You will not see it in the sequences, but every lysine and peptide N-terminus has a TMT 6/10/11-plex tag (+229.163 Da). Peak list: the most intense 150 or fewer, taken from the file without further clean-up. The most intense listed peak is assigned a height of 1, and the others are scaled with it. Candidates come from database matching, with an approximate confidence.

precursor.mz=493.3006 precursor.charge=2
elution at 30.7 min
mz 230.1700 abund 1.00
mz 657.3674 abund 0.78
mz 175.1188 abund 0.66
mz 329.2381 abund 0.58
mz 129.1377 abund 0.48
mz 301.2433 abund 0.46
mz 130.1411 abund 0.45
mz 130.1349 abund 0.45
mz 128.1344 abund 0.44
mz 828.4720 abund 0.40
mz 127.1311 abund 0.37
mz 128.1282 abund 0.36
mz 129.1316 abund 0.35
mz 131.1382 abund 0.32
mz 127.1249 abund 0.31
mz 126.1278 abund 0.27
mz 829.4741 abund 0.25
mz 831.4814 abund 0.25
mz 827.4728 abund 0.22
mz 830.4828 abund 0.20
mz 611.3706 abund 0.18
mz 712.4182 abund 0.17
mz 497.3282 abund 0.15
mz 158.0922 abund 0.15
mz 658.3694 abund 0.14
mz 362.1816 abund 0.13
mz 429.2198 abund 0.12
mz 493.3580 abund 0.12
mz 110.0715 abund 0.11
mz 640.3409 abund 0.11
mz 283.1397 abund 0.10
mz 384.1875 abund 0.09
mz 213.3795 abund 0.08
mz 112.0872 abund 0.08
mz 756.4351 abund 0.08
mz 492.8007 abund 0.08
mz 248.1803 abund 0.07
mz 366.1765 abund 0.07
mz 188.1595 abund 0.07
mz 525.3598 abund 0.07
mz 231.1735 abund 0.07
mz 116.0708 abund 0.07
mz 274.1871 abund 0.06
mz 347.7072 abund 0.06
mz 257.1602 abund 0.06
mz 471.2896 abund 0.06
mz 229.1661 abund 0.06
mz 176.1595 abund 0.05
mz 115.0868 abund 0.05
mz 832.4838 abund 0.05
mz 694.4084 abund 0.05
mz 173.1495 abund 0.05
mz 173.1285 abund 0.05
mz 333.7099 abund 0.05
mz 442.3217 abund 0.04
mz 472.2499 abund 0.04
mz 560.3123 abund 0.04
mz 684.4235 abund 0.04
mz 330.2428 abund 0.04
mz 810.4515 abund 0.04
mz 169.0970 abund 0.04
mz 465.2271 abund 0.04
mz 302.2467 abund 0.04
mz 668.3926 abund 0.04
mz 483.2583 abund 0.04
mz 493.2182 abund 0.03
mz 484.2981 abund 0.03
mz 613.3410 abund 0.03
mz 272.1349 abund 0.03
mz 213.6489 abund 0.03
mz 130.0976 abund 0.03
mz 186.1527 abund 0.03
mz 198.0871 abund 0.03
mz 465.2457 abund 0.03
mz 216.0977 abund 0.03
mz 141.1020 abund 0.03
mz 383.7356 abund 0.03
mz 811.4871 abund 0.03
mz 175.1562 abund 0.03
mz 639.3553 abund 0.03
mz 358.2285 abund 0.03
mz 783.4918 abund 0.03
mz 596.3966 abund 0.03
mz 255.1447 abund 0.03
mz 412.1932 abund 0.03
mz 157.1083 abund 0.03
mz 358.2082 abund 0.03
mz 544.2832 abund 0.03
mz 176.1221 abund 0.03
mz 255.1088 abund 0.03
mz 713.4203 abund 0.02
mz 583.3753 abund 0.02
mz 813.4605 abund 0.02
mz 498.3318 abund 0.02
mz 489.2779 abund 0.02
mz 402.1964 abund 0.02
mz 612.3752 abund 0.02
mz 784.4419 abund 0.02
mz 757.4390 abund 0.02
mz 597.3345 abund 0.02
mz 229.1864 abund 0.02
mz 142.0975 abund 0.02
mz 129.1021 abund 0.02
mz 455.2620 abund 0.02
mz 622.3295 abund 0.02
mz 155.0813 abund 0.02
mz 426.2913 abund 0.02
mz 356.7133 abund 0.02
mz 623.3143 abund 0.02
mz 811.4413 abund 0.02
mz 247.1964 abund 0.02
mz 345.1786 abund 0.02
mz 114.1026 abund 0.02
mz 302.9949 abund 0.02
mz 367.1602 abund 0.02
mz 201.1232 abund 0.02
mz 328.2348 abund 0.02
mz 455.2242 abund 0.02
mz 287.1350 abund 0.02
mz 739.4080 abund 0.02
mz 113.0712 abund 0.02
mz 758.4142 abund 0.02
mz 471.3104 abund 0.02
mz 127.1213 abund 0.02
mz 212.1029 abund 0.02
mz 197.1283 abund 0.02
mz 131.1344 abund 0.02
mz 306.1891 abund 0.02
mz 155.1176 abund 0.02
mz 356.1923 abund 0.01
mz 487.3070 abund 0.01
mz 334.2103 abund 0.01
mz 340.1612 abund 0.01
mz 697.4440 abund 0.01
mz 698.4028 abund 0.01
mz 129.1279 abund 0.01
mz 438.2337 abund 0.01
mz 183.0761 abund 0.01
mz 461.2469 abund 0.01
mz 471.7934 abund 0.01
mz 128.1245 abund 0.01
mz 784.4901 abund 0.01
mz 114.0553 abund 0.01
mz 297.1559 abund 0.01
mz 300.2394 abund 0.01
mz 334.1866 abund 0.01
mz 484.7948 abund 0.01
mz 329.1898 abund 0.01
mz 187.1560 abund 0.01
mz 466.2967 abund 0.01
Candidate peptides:
1. VPANTVR (almost certain)
Modified residues: only the fixed ones
Calculated monoisotopic mass: 984.5919 Da
Precursor error: -5.3 ppm
Matched intensity: 69%
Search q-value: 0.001
Protein: Mitochondrial antiviral-signaling protein (MAVS, A0A3Q2ICL5)
Location: 430-436
Identified fragments:
- immonium R-NH3, 112.0872
- reporter, 126.1278
- reporter, 127.1213
- reporter, 127.1249
- reporter, 127.1311
- reporter, 128.1245
- reporter, 128.1282
- reporter, 128.1344
- reporter, 129.1279
- reporter, 129.1316
- reporter, 129.1377
- reporter, 130.1349
- reporter, 130.1411
- reporter, 131.1344
- reporter, 131.1382
- internal PA-CO, 141.1020
- y1-H2O, 157.1083
- y1-NH3, 158.0922
- internal PA, 169.0970
- internal TV-CO, 173.1285
- y1, 175.1188
- y1+i, 176.1221
- internal NT-H2O, 198.0871
- internal TV, 201.1232
- internal NT, 216.0977
- tag ion, 230.1700
- tag ion+i, 231.1735
- y2-NH3, 257.1602
- y2, 274.1871
- internal PAN, 283.1397
- internal ANT, 287.1350
- a1, 301.2433
- a1+i, 302.2467
- y6(2+), 329.1898
- b1, 329.2381
- b1+i, 330.2428
- y3-NH3, 358.2082
- internal PANT, 384.1875
- b2, 426.2913
- y4-NH3, 472.2499
- internal PANTV, 483.2583
- p-H2O(2+), 484.2981
- p-H2O(2+)+i, 484.7948
- y4, 489.2779
- b3, 497.3282
- b3+i, 498.3318
- y5, 560.3123
- a4, 583.3753
- b4, 611.3706
- b4+i, 612.3752
- y6-H2O, 639.3553
- y6-NH3, 640.3409
- y6, 657.3674
- y6+i, 658.3694
- a5, 684.4235
- b5-H2O, 694.4084
- b5, 712.4182
- b5+i, 713.4203
- a6, 783.4918
- a6+i, 784.4901
- b6, 811.4871

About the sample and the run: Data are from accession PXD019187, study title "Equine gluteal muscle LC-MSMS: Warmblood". Species: Equus caballus. The sample: strain: Warmblood; material: gluteus medius muscle; mixed groups: myofibrillar myopathy and control horses in one TMT10 set; extract: RIPA buffer protein extract, tryptic peptides. The protein sample was treated with trypsin for digestion. Mass spectrometer used: Q Exactive HF.